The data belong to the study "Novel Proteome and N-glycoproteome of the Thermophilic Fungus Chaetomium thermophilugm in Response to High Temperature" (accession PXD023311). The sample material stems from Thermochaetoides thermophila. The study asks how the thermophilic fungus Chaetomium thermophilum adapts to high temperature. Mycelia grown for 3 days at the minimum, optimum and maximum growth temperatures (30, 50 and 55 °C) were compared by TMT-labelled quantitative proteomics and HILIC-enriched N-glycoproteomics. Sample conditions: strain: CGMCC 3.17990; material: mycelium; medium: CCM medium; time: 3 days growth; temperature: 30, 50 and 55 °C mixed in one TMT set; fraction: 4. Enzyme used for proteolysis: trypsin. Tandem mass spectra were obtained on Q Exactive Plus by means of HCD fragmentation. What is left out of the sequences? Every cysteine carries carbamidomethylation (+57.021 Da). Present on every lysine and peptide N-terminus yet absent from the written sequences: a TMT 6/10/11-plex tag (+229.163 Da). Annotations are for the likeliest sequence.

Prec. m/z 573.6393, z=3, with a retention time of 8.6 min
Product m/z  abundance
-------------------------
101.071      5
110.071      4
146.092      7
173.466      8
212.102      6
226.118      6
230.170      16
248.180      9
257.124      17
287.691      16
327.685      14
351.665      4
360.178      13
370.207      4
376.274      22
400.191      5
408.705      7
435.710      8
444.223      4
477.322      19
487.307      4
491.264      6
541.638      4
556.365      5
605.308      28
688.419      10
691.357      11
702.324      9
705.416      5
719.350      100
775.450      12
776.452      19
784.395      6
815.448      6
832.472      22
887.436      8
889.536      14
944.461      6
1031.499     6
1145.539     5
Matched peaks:
y1 +K	376.274
y2 +T	477.322
y3++ +P	287.691
y4 +N	688.419
y5 +S	775.450
y6 +G	832.472
b3 +SSS	491.264
b4 +N	605.308
b5 +N	719.350
b7 +PA	887.436
b8 +G	944.461
b9 +S	1031.499
b10 +N	1145.539
y3-H2O	556.365
y6-NH3	815.448
b5-NH3	702.324
a5	691.357
int. NP	212.102
int. PAG	226.118
cleaved tag	230.170
Best candidate: SSSNNPAGSNPTK
Assignment confidence: confident
Could also be: none found
PTMs: only the fixed ones | Theoretical neutral mass: 1717.9001 Da | Share of listed intensity explained: 66% | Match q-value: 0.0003 | From protein: Uncharacterized protein (CTHT_0070440, G0SHL3) | Protein positions: 395-407 | Taxon: Chaetomium thermophilum | Measured neutral mass: 1717.896 Da | Order not shown by the fragments: S1-S3, P6-A7